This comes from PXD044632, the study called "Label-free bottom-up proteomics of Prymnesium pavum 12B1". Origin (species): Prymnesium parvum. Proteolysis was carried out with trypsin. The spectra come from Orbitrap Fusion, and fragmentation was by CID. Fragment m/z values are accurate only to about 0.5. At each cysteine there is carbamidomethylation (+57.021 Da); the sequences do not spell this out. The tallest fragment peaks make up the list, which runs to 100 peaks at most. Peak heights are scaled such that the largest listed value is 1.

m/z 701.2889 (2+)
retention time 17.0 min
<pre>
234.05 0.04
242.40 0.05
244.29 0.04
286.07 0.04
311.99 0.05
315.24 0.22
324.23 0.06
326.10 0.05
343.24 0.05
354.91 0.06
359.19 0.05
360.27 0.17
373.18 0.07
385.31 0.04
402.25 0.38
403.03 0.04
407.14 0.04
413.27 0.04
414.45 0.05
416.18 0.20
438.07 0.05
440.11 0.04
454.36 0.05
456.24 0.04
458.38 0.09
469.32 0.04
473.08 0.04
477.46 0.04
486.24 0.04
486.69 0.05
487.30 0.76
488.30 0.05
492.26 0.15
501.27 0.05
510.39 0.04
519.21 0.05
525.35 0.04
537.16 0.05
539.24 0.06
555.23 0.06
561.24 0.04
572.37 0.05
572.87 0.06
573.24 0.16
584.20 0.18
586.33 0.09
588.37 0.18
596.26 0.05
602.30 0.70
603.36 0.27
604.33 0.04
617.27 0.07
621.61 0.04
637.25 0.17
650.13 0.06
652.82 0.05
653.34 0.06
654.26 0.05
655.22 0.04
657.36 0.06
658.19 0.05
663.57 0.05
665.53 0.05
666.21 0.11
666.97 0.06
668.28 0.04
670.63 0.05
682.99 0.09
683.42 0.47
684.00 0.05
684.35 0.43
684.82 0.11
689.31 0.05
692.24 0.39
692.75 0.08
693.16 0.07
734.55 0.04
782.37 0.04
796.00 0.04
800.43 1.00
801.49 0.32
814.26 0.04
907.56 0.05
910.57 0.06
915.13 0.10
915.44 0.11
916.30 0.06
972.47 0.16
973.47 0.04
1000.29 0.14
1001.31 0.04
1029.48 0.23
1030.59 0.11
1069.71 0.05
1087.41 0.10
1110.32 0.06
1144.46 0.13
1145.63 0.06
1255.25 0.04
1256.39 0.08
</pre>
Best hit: AGEDGGDPDGESPAK (confidence 99%)
Theoretical neutral mass: 1400.5692 Da; Error: -4.2 ppm; Backbone bonds with an ion: 9 of 14; From protein: Neurotransmitter-gated ion-channel ligand-binding domain-containing protein (AB1Y20_017444, A0AB34JKH7); Position in protein: 366-380; Observed mass: 1400.563 Da
Fragment assignments: [(315.24, "y3"), (402.25, "y4"), (588.37, "y6"), (800.43, "y8"), (915.44, "y9"), (458.38, "y9++"), (972.47, "y10"), (1029.48, "y11"), (1144.46, "y12"), (573.24, "y12++"), (637.25, "y13++"), (373.18, "b4"), (487.30, "b6"), (602.30, "b7"), (814.26, "b9"), (1000.29, "b11"), (1087.41, "b12"), (385.31, "y4-NH3"), (782.37, "y8-H2O"), (584.20, "b7-H2O"), (692.24, "precursor-H2O++"), (488.30, "b6 M+1"), (603.36, "b7 M+1"), (801.49, "y8 M+1"), (916.30, "y9 M+1"), (973.47, "y10 M+1"), (1001.31, "b11 M+1"), (1030.59, "y11 M+1"), (1145.63, "y12 M+1")]